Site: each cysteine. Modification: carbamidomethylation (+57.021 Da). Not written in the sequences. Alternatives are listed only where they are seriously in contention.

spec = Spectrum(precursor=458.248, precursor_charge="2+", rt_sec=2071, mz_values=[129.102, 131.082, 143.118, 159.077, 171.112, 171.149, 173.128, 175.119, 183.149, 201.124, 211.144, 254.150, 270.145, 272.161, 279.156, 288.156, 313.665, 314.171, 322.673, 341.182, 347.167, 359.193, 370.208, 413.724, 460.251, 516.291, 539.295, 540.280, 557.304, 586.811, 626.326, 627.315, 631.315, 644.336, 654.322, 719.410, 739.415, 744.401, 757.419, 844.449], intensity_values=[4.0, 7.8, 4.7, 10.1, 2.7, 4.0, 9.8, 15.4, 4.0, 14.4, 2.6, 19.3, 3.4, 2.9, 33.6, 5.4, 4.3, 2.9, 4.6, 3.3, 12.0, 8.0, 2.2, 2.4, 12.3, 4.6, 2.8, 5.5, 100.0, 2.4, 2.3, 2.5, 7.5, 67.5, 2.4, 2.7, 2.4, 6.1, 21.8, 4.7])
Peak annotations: {"y1 +R": 175.119, "y3 +GD": 347.167, "y4 +L": 460.251, "y5 +P": 557.304, "y5++": 279.156, "y6 +S": 644.336, "y6++": 322.673, "y7 +L": 757.419, "y8 +S": 844.449, "b2 +AS": 159.077, "b3 +L": 272.161, "b4 +S": 359.193, "y5-H2O": 539.295, "y5-NH3": 540.280, "y6-H2O": 626.326, "y6-NH3": 627.315, "y6-H2O++": 313.665, "y7-H2O": 739.415, "y7-H2O++": 370.208, "y8-H2O++": 413.724, "b3-H2O": 254.150, "b4-H2O": 341.182, "a2": 131.082, "int LG-CO": 143.118, "int LG": 171.112, "int SL-CO": 173.128, "int PL-CO": 183.149, "int SL": 201.124, "int PL": 211.144, "int SLS-H2O": 270.145, "int SLS": 288.156}
Possible identities: {"ASLSPLGDR": 0.99}
Chemical formula: C38H66N12O14
Calculated mass: 914.4821 Da
Explained intensity: 92%
Observed mass: 914.481 Da
Order taken from the database: G7-D8

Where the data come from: The material is from Homo sapiens. Ion dissociation was performed by HCD.